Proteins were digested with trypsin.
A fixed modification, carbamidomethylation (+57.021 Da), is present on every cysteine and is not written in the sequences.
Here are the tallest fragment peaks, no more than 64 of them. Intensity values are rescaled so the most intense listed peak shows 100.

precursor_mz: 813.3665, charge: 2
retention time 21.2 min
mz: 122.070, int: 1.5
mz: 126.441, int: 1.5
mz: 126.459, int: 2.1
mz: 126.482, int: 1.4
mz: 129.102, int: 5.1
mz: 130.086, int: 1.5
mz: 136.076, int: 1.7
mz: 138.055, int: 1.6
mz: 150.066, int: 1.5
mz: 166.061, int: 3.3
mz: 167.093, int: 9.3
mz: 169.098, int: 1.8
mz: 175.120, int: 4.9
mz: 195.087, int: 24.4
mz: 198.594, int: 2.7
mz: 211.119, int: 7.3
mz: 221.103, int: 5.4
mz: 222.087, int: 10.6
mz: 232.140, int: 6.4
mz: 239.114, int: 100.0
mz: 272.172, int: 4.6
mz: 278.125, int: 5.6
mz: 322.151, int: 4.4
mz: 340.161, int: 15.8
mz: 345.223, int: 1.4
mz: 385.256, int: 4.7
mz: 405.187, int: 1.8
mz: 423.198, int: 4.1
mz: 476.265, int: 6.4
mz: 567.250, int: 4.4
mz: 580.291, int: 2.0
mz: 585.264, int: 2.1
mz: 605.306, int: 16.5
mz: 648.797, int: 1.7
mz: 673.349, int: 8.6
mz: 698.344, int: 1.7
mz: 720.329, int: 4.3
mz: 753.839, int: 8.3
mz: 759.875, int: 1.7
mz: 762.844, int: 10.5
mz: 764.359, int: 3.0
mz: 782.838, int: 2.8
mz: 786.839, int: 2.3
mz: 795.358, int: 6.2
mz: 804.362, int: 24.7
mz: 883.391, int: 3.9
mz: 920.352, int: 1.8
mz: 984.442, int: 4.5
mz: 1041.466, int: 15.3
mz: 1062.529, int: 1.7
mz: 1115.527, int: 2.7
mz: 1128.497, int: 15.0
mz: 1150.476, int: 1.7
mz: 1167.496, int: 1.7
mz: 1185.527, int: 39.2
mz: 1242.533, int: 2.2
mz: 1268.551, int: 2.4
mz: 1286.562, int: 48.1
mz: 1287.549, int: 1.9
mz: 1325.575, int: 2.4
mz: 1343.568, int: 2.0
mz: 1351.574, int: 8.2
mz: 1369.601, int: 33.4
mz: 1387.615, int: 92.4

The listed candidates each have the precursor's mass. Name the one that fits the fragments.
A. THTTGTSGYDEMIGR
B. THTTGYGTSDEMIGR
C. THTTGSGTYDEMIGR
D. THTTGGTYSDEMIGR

The answer is C. b and y ions matched: 15 for A, 14 for B, 18 for C and 14 for D.

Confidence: 99%
Fragment ions:
239.11,b2
1387.62,y13
1286.56,y12
1185.53,y11
1369.60,y13-H2O
804.36,prec-H2O^2+
605.31,y5
340.16,b3
1041.47,y9
1128.50,y10
762.84,y14^2+
753.84,y14-H2O^2+
211.12,a2
476.27,y4
232.14,y2
221.10,b2-H2O
175.12,y1
984.44,y8
567.25,b6-H2O
322.15,b3-H2O
720.33,y6
423.20,b4-H2O
883.39,y7
1268.55,y12-H2O
585.26,b6
1150.48,b11
136.08,Imm-Y
1167.50,y11-H2O
345.22,y3